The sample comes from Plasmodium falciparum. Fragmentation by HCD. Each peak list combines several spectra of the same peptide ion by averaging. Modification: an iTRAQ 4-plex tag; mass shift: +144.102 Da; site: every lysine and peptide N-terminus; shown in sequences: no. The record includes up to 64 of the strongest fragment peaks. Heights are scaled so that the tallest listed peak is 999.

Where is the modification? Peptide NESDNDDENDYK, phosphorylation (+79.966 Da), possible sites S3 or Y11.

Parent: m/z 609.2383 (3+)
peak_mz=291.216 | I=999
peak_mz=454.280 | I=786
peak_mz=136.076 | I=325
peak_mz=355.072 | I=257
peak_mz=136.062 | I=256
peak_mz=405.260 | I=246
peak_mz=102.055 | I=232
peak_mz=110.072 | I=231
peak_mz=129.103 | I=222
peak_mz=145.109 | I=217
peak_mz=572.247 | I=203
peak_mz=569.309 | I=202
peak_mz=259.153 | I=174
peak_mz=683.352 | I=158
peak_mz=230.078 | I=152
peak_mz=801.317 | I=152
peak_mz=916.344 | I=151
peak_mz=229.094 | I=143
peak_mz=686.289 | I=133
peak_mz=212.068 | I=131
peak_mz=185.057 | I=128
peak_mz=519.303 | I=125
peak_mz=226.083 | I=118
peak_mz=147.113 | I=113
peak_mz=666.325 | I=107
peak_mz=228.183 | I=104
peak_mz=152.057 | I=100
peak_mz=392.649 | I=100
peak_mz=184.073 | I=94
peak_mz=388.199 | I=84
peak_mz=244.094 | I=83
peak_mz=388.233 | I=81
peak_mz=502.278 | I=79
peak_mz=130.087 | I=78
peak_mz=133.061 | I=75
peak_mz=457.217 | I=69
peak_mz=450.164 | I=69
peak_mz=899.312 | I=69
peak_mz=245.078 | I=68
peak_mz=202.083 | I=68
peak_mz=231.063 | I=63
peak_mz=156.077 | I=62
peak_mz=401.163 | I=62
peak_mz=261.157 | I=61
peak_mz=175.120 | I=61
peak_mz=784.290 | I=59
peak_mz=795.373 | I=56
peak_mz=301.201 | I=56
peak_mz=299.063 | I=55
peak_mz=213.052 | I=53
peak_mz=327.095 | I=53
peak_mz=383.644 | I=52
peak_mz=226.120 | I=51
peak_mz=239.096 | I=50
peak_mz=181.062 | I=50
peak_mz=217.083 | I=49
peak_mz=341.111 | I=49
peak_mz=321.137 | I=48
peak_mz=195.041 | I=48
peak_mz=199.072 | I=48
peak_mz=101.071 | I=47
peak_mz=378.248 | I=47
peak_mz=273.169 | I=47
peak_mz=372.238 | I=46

S3 bears the modification, and the peptide is NES(ph)DNDDENDYK. Checked against y(2) at 454.280, y(3) at 569.309 and y(4) at 683.352: S3 fits, no fit for Y11.

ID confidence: 0.99
Peaks accounted for: 102.055 (immonium E), 136.076 (immonium Y), 145.109 (cleaved tag), 202.083 (DN-CO internal), 217.083 (DE-CO internal), 226.083 (EN-H2O internal), 230.078 (DN internal), 231.063 (DD internal), 244.094 (EN internal), 245.078 (DE internal), 259.153 (b(1)), 291.216 (y(1)), 388.199 (b(2)), 454.280 (y(2)), 457.217 (b(3)-H3PO4), 569.309 (y(3)), 572.247 (b(4)-H3PO4), 666.325 (y(4)-NH3), 683.352 (y(4)), 686.289 (b(5)-H3PO4), 795.373 (y(5)-NH3), 801.317 (b(6)-H3PO4), 916.344 (b(7)-H3PO4)